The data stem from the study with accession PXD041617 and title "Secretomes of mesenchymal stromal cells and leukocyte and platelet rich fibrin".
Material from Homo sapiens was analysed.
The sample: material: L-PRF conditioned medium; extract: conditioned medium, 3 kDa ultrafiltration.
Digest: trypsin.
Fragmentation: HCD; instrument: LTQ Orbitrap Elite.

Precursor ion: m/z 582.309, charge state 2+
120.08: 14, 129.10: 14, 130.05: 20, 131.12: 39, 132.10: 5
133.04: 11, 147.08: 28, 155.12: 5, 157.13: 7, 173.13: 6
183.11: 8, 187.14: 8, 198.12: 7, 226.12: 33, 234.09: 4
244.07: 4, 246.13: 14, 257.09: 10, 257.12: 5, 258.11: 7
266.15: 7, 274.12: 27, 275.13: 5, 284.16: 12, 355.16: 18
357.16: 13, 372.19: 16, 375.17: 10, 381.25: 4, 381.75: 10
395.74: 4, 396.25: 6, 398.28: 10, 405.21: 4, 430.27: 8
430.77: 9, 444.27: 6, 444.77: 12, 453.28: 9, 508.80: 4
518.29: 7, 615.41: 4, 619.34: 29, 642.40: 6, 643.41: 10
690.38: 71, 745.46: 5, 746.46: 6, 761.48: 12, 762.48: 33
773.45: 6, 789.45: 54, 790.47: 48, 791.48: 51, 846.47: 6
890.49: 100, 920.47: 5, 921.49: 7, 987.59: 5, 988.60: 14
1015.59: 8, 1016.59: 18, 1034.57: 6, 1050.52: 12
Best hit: LC[Carbamidomethyl]TVATLRET
How sure: 99%
Calculated monoisotopic mass: 1162.6016 Da
Explained intensity: 36%
Bond coverage: 7 of 9
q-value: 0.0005
Source protein: Albumin (ALB, P02768)
Protein positions: 98-107
Protein's organism: Homo sapiens
Observed mass: 1162.603 Da
Peptide ends: one end was not made by the enzyme
Order taken from the database: R8-T10
Matched peaks: 133.04 C(cam) immonium, 246.13 a2+, 274.12 b2+, 357.16 b3-H2O+, 375.17 b3+, 405.21 y3+, 518.29 y4+, 619.34 y5+, 690.38 y6+, 789.45 y7+, 890.49 y8+, 1050.52 y9+